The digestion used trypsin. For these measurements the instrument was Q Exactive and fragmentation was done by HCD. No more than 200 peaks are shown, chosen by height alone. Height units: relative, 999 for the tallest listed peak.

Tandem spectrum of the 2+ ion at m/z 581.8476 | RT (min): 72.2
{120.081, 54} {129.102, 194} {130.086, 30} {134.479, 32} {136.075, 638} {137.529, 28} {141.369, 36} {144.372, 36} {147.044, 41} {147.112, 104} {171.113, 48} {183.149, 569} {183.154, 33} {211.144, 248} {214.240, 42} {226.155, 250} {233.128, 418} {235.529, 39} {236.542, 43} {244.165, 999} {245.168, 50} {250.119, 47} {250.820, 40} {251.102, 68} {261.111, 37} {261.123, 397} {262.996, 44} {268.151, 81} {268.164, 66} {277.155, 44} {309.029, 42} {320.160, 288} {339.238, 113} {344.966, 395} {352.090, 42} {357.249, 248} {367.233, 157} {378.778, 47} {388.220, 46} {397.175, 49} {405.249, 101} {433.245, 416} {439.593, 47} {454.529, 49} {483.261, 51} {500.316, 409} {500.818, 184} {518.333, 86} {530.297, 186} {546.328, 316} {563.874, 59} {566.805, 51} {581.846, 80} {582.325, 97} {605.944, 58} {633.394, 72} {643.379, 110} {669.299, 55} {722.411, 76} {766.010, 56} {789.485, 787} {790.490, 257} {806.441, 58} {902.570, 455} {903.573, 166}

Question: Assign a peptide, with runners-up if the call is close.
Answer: YPIGVYILPK
P(correct): 0.99

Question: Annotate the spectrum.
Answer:
y1-H2O 129.102
y1-NH3 130.086
immonium Y 136.075
y1 147.112
internal-IG 171.113
internal-PI-CO 183.149
internal-PI 211.144
y2-H2O 226.155
a2 233.128
y2 244.165
y2 iso1 245.168
b2 261.123
internal-PIG 268.164
internal-YI 277.155
internal-GVY 320.160
y3-H2O 339.238
y3 357.249
internal-PIGV 367.233
internal-IGVY 433.245
y9 2+ 500.316
y9 2+ iso1 500.818
b5 530.297
prec 2+ 581.846
y5 633.394
internal-PIGVYI 643.379
y7 789.485
y7 iso1 790.490
b7 806.441
y8 902.570
y8 iso1 903.573

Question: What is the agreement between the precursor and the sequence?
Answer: The error is +0.7 ppm, given a calculated m/z of 581.8472.

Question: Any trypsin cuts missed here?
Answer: Count: 0.

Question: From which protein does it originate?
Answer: Adenosylhomocysteinase (ahcY, A0A2K8U432), residues 415 to 424.